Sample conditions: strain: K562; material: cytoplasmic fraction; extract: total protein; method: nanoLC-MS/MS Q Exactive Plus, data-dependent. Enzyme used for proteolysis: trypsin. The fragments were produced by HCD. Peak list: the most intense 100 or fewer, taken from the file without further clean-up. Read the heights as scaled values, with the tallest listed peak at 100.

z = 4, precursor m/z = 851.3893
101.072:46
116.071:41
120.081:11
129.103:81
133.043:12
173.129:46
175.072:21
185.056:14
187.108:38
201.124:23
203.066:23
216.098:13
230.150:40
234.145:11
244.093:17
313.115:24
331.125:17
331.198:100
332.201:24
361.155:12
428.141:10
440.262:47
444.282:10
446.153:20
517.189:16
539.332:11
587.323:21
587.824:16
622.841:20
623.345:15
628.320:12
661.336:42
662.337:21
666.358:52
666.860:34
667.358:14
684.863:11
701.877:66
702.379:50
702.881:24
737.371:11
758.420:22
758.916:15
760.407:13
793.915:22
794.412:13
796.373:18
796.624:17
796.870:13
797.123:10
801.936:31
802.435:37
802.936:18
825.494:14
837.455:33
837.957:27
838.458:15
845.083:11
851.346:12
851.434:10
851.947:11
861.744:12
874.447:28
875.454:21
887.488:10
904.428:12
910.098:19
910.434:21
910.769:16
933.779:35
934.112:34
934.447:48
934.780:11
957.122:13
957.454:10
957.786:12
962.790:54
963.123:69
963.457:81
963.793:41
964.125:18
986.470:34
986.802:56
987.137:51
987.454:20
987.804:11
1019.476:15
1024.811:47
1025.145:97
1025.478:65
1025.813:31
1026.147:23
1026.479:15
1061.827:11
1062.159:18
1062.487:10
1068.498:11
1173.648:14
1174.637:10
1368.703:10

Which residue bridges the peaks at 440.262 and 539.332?
Delta = 99.070; match: valine (V) (residue mass 99.068).

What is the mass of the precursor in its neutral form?
Neutral mass = 4 × (m/z − 1.00728) = 3401.528 Da.

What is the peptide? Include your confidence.
DSQDASAEQSDHDDEVASLASASGGFGTKVPAPR - 99%

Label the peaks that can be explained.
101.07 = Q immonium, 120.08 = F immonium, 173.13 = internal SL-CO, 175.07 = a2+, 185.06 = b2-H2O+, 201.12 = internal SL, 203.07 = b2+, 216.10 = internal SQ, 230.15 = internal TK, 244.09 = internal QD, 313.12 = b3-H2O+, 331.13 = b3+, 428.14 = b4-H2O+, 440.26 = y4+, 446.15 = b4+, 517.19 = b5+, 539.33 = y5+, 587.32 = y12++, 587.82 = y12++ iso1, 622.84 = y13++, 623.35 = y13++ iso1, 666.36 = y14++, 666.86 = y14++ iso1, 667.36 = y14++ iso2, 701.88 = y15++, 702.38 = y15++ iso1, 702.88 = y15++ iso2, 758.42 = y16++, 758.92 = y16++ iso1, 801.94 = y17++, 802.44 = y17++ iso1, 802.94 = y17++ iso2, 825.49 = y8+, 837.46 = y18++, 837.96 = y18++ iso1, 838.46 = y18++ iso2, 910.10 = y27+++, 910.43 = y27+++ iso1, 910.77 = y27+++ iso2, 933.78 = y28+++, 934.11 = y28+++ iso1, 934.45 = y28+++ iso2, 934.78 = y28+++ iso3, 962.79 = y29+++, 963.12 = y29+++ iso1, 963.46 = y29+++ iso2, 963.79 = y29+++ iso3, 986.47 = y30+++, 986.80 = y30+++ iso1, 987.14 = y30+++ iso2, 1024.81 = y31+++, 1025.15 = y31+++ iso1, 1025.48 = y31+++ iso2, 1025.81 = y31+++ iso3, 1173.65 = y12+

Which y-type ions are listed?
y4, y5, y8, y12, y13, y14, y15, y16, y17, y18, y27, y28, y29, y30 and y31.

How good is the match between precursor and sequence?
Error in ppm: +1.1 (calculated m/z 851.3884).